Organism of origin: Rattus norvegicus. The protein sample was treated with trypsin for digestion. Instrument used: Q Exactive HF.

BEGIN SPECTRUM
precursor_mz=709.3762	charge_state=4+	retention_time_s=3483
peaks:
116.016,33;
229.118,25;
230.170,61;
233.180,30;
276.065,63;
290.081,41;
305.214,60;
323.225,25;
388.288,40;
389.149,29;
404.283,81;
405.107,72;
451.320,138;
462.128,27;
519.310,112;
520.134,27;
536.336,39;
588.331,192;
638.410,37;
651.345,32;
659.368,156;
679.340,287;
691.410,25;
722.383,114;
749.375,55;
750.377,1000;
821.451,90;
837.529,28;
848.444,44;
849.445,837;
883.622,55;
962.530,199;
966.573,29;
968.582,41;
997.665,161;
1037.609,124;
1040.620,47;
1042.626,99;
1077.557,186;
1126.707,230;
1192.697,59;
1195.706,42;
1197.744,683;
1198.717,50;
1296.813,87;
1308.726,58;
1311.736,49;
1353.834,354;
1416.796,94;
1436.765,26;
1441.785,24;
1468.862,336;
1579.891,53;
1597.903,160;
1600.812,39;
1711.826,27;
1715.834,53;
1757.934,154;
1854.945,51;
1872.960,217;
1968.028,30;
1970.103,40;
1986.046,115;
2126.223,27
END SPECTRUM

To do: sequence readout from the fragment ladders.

The precursor ion at m/z 709.3762 carries charge 4+, so its neutral mass is 2833.476 Da.

y series from the C-terminal end, starting value H2O + H+ (19.018):
y1 451.320: +432.302 = K(+304.21)
y2 883.622: +432.302 = K(+304.21)
y3 997.665: +114.043 = N
y4 1126.707: +129.042 = E
y5 1197.744: +71.037 = A
y6 1296.813: +99.069 = V
y7 1353.834: +57.021 = G
y8 1468.862: +115.028 = D
y9 1597.903: +129.041 = E
y10 1757.934: +160.031 = C(+57.02)
y11 1872.960: +115.026 = D
y12 1986.046: +113.086 = L/I
Taking the last y ion from MH+ leaves 848.44 = a stretch that the mass alone does not identify

b series from the N-terminal end, starting value H+ (1.007):
b1 404.283: +403.276 = V with the terminal +304.21
b2 519.310: +115.027 = D
b3 679.340: +160.030 = C(+57.02)
b4 750.377: +71.037 = A
b5 849.445: +99.068 = V
b6 962.530: +113.085 = L/I
b7 1077.557: +115.027 = D

Peptide: [TMTpro]-VDC[Carbamidomethyl]AVLDC[Carbamidomethyl]EDGVAENK[TMTpro]K[TMTpro] | calculated mass: 2833.477 Da. The ladders do not distinguish L from I.

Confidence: almost certain, 99%
Assigned peaks: 451.320 [y1+ +K[TMTpro]] | 883.622 [y2+ +K[TMTpro]] | 997.665 [y3+ +N] | 1126.707 [y4+ +E] | 1197.744 [y5+ +A] | 1296.813 [y6+ +V] | 1353.834 [y7+ +G] | 1468.862 [y8+ +D] | 1597.903 [y9+ +E] | 1757.934 [y10+ +C[Carbamidomethyl]] | 1872.960 [y11+ +D] | 1986.046 [y12+ +L] | 404.283 [b1+ +[TMTpro]-V] | 519.310 [b2+ +D] | 679.340 [b3+ +C[Carbamidomethyl]] | 750.377 [b4+ +A] | 849.445 [b5+ +V] | 962.530 [b6+ +L] | 1077.557 [b7+ +D] | 1579.891 [y9-H2O+] | 1854.945 [y11-H2O+] | 1968.028 [y12-H2O+] | 651.345 [a3+] | 722.383 [a4+] | 821.451 [a5+] | 229.118 [int LD] | 276.065 [int DC[Carbamidomethyl]] | 290.081 [int C[Carbamidomethyl]E] | 389.149 [int LDC[Carbamidomethyl]] | 405.107 [int DC[Carbamidomethyl]E] | 462.128 [int C[Carbamidomethyl]EDG] | 520.134 [int DC[Carbamidomethyl]ED] | 305.214 [cleaved tag]